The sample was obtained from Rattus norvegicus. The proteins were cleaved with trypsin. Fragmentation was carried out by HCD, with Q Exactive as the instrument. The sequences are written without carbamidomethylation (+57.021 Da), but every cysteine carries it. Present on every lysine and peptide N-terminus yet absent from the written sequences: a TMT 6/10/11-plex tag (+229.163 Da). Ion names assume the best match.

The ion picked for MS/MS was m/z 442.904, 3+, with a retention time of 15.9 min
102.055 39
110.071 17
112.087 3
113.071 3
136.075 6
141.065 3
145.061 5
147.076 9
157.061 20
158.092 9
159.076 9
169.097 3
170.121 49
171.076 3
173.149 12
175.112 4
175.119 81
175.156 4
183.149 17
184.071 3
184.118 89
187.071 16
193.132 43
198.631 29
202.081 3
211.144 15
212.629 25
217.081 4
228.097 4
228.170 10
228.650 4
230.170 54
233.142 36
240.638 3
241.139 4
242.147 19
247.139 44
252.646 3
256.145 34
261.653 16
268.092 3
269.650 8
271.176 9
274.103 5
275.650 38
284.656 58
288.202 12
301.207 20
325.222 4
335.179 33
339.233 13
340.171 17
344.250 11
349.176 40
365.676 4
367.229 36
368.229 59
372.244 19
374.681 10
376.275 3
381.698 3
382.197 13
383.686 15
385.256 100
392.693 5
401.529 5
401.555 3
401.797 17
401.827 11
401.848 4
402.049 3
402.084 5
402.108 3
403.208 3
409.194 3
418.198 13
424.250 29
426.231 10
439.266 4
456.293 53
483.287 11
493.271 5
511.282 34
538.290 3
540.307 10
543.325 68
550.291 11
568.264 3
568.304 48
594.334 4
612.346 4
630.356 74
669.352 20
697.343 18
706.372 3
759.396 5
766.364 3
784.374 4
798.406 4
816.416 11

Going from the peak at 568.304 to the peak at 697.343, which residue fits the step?
Gap: 129.039 | Match: glutamate (E) | Residue mass: 129.043

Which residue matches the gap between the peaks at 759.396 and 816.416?
Difference 57.020, in line with glycine (G) (residue mass 57.021).

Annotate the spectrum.
175.12 [y(1) +R] | 288.20 [y(2) +L] | 385.26 [y(3) +P] | 193.13 [y(3)^2+] | 456.29 [y(4) +A] | 228.65 [y(4)^2+] | 543.33 [y(5) +S] | 630.36 [y(6) +S] | 759.40 [y(7) +E] | 816.42 [y(8) +G] | 367.23 [b(1) +H] | 184.12 [b(1)^2+] | 424.25 [b(2) +G] | 212.63 [b(2)^2+] | 511.28 [b(3) +S] | 256.15 [b(3)^2+] | 568.30 [b(4) +G] | 284.66 [b(4)^2+] | 697.34 [b(5) +E] | 349.18 [b(5)^2+] | 784.37 [b(6) +S] | 392.69 [b(6)^2+] | 158.09 [y(1)-17] | 271.18 [y(2)-17] | 368.23 [y(3)-17] | 439.27 [y(4)-17] | 612.35 [y(6)-18] | 798.41 [y(8)-18] | 493.27 [b(3)-18] | 247.14 [b(3)-18^2+] | 550.29 [b(4)-18] | 275.65 [b(4)-18^2+] | 340.17 [b(5)-18^2+] | 766.36 [b(6)-18] | 383.69 [b(6)-18^2+] | 339.23 [a(1)] | 483.29 [a(3)] | 540.31 [a(4)] | 669.35 [a(5)] | 141.07 [internal SA-18] | 145.06 [internal GS] | 159.08 [internal SA] | 169.10 [internal AP] | 183.15 [internal PL-28] | 184.07 [internal GSG-18] | 187.07 [internal GE] | 202.08 [internal GSG] | 211.14 [internal PL] | 217.08 [internal ES] | 274.10 [internal SGE] | 102.06 [imm E] | 110.07 [imm H] | 112.09 [imm R-17] | 230.17 [tag ion]

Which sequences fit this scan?
HGSGESSAPLR [99%]